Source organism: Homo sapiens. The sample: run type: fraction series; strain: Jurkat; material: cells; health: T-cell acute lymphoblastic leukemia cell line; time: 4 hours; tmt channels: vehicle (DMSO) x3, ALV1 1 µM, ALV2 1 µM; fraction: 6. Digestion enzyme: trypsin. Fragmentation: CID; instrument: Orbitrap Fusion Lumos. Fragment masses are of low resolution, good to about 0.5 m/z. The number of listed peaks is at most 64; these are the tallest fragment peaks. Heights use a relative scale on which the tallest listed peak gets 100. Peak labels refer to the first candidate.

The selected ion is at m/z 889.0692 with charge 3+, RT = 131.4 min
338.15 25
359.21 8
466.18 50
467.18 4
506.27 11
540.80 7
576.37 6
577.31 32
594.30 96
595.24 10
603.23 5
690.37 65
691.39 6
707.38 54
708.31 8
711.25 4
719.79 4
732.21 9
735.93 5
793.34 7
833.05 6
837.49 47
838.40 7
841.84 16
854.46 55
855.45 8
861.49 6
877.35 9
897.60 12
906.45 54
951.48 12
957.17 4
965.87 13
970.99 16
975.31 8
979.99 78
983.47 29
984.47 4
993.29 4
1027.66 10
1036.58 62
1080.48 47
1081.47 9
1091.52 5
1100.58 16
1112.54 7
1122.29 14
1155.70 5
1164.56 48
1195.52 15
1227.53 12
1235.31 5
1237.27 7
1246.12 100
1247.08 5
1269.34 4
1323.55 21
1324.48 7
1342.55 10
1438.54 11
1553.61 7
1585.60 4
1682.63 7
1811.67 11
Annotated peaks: 338.15 y2, 466.18 y3, 594.30 y4, 707.38 y5, 854.46 y6, 983.47 y7, 1112.54 y8, 1227.53 y9, 1342.55 y10, 735.93 y11++, 1585.60 y12, 793.34 y12++, 359.21 b1, 506.27 b2, 577.31 b3, 690.37 b4, 837.49 b5, 951.48 b6, 540.80 b7++, 1195.52 b8, 1323.55 b9, 1438.54 b10, 719.79 b10++, 1553.61 b11, 1682.63 b12, 841.84 b12++, 906.45 b13++, 979.99 b14++, 1036.58 b15++, 1100.58 b16++, 1164.56 b17++, 1246.12 b18++, 576.37 y4-H2O, 833.05 b12-H2O++, 897.60 b13-H2O++, 970.99 b14-H2O++, 1027.66 b15-H2O++, 1091.52 b16-H2O++, 1155.70 b17-H2O++, 1080.48 b7 or y17++, 1811.67 b13 or y14-NH3, 467.18 y3 iso1, 595.24 y4 iso1, 691.39 b4 iso1, 708.31 y5 iso1, 838.40 b5 iso1, 855.45 y6 iso1, 984.47 y7 iso1, 1324.48 b9 iso1
Rank 1: [TMT6plex]-EFAIM[Oxidation]NEDQDDEEFLQQYR
Match confidence: confident
Not ruled out: n/a
Modified residues: a TMT 6/10/11-plex tag on the N-terminus and oxidation on M5
Elemental formula: C112[13C]4H170N27[15N]O42S
Share of listed intensity explained: 91%
Protein: Phosducin-like protein (PDCL, Q13371)
Location: 123-141
Organism: Homo sapiens
Residues whose order the peaks leave open: none